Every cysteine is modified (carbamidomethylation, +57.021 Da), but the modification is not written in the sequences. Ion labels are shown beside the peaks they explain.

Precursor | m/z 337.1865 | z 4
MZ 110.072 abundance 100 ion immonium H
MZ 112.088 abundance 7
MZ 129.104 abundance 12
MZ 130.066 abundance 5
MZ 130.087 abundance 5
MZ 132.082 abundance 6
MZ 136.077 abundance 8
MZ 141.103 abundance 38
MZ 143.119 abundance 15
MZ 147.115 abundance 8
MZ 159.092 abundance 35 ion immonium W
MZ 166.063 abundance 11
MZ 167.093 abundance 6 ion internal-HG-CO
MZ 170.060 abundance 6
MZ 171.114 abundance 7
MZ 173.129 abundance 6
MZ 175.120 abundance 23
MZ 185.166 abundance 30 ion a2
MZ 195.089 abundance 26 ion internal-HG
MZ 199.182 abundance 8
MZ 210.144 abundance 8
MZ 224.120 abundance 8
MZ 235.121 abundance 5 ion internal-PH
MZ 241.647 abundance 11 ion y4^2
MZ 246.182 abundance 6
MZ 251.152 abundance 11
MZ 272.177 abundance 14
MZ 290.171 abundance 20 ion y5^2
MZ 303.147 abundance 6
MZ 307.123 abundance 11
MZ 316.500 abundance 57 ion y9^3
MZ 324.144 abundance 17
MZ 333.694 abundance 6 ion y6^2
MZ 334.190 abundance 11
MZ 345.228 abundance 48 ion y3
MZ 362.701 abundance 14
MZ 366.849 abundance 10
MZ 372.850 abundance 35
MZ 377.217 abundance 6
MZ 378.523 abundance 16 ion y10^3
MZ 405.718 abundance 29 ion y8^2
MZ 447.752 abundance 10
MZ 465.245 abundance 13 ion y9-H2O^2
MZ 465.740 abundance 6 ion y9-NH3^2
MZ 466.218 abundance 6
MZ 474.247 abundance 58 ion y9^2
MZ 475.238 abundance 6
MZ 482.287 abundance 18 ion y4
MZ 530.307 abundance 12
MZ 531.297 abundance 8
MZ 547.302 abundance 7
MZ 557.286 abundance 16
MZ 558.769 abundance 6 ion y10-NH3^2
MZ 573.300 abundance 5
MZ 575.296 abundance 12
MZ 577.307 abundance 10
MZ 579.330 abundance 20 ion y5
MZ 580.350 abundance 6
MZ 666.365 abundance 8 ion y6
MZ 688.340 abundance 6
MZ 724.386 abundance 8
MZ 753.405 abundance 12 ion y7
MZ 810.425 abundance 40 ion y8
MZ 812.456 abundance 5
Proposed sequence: VIWHGSSPHGVR[+14.0157]
How sure: very low
Next best: -
Neutral mass: 1344.717 Da

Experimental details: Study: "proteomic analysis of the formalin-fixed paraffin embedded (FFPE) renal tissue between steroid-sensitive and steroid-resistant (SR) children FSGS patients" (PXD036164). Organism(s): Homo sapiens. The digesting enzyme was trypsin. Measured on Q Exactive HF (HCD).